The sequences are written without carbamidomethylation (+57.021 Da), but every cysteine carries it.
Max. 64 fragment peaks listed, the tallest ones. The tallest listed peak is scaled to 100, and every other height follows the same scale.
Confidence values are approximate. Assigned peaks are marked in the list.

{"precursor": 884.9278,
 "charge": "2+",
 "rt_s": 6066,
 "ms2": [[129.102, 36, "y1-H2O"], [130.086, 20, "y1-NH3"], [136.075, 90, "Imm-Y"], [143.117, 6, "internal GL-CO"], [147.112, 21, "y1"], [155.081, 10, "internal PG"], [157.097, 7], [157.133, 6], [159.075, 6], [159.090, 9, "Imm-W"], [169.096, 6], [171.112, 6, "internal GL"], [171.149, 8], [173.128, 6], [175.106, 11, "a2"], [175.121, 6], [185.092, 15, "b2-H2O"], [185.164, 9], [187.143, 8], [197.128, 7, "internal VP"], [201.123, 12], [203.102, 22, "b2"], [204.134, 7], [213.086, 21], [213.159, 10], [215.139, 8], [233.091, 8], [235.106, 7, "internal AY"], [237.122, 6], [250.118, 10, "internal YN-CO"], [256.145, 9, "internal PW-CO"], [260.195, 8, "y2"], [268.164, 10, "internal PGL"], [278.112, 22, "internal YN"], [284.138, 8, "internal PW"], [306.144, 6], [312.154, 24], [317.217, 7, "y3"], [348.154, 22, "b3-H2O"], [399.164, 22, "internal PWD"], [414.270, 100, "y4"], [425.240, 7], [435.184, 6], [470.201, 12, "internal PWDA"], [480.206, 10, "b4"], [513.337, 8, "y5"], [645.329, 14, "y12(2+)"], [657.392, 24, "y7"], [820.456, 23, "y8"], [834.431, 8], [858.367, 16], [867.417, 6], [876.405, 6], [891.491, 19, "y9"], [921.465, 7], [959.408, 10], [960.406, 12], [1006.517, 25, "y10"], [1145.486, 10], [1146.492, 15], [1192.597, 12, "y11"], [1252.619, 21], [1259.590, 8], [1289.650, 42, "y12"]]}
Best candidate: TTYNPWDAYGSVPGLK [firm]
Modifications: none
Elemental formula: C82H117N19O25
Theoretical neutral mass: 1767.8468 Da
Mass error: -3.3 ppm
Share of listed intensity explained: 69%
Backbone bonds with an ion: 12 of 15
Precursor neutral mass: 1767.841 Da

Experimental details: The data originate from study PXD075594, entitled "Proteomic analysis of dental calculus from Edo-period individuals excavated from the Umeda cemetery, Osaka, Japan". Proteins were subjected to digestion with trypsin. Instrument: Q Exactive Plus (fragmentation by HCD).